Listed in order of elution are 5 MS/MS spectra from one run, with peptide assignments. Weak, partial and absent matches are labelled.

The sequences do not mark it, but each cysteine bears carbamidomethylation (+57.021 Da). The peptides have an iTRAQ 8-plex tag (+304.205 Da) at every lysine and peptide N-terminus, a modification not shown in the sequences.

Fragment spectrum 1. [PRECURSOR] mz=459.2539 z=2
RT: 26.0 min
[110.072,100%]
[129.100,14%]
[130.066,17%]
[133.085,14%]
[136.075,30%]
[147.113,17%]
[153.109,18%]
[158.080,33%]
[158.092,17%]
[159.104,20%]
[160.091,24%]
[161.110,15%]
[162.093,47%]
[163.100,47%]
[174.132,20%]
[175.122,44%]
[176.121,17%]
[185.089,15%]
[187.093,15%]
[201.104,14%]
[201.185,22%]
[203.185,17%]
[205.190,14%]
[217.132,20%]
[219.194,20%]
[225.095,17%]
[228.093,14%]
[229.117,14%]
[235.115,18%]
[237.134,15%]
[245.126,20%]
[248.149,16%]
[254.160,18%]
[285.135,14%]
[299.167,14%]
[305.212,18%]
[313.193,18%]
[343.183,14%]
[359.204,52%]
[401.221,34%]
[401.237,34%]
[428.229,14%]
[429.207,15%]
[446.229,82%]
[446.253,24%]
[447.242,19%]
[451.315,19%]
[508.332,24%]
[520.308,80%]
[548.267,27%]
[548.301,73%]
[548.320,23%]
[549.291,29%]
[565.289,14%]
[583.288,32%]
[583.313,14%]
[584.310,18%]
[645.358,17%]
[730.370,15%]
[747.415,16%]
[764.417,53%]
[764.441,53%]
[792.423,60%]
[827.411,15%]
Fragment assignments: no assignments
Sequences that fit: unknown

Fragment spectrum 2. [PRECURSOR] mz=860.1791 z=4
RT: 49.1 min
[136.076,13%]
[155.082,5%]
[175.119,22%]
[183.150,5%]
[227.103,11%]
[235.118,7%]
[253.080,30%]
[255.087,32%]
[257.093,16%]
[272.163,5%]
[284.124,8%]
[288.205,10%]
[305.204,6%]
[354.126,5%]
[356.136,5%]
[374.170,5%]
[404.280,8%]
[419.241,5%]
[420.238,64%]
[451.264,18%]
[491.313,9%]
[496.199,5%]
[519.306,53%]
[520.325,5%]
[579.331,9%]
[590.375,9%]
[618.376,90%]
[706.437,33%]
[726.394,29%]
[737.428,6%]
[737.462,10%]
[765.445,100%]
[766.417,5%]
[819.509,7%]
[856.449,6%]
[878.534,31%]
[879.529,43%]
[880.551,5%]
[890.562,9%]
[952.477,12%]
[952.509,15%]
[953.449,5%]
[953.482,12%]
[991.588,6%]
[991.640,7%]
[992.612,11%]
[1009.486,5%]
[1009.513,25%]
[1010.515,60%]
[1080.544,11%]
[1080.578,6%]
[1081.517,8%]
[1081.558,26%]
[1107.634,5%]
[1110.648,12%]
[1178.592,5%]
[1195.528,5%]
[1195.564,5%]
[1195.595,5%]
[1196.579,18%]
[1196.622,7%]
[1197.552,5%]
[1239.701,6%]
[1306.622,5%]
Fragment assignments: no assignments
Sequences that fit: unidentified

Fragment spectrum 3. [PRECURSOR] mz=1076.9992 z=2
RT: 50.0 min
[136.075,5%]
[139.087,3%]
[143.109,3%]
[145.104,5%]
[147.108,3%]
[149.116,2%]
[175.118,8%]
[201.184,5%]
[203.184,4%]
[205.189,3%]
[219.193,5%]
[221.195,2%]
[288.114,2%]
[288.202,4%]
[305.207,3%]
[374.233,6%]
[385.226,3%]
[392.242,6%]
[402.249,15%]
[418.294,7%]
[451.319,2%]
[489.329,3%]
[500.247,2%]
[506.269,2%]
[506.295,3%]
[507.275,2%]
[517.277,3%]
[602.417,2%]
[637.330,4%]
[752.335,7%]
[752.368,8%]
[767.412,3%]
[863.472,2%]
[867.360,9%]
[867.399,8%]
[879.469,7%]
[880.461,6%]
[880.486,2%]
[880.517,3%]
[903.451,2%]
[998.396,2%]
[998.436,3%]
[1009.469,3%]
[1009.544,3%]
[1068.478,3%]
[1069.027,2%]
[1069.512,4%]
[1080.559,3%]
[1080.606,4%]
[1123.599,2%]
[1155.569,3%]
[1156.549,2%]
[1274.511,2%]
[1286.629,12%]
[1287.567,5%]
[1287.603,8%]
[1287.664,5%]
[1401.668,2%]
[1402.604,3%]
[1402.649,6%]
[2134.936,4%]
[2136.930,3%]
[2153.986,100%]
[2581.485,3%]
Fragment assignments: no assignments
Sequences that fit: unknown

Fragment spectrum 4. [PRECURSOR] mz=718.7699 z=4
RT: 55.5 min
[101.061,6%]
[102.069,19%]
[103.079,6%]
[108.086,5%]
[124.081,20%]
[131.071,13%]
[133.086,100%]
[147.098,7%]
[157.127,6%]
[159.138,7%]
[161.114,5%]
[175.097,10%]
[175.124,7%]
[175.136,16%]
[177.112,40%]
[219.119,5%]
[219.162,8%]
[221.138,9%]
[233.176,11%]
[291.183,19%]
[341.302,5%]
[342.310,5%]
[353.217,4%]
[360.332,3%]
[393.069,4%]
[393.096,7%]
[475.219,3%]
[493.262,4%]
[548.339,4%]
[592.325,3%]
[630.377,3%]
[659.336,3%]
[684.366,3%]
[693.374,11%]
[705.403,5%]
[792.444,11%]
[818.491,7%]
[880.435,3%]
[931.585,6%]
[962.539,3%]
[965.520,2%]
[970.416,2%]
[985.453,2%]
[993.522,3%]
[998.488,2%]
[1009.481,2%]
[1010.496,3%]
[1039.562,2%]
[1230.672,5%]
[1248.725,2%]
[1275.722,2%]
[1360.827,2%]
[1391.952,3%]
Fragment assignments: no assignments
Sequences that fit: unknown

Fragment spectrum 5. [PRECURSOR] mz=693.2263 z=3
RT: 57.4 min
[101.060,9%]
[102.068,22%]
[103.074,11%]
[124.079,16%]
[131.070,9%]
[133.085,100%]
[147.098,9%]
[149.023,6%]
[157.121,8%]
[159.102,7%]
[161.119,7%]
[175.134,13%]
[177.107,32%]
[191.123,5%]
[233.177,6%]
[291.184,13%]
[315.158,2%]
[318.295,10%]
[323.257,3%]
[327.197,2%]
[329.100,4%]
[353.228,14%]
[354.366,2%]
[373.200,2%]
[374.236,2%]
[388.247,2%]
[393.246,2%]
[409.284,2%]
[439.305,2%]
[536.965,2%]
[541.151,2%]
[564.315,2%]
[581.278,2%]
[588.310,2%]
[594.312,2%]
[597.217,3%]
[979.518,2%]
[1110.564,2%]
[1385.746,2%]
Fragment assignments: no assignments
Sequences that fit: no peptide assigned

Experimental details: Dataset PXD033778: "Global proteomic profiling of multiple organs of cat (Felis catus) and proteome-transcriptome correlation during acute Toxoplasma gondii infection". Taxonomy: Felis catus. Experimental condition: time: 7 days post-infection. Proteins were digested with trypsin. Spectra from TripleTOF 5600.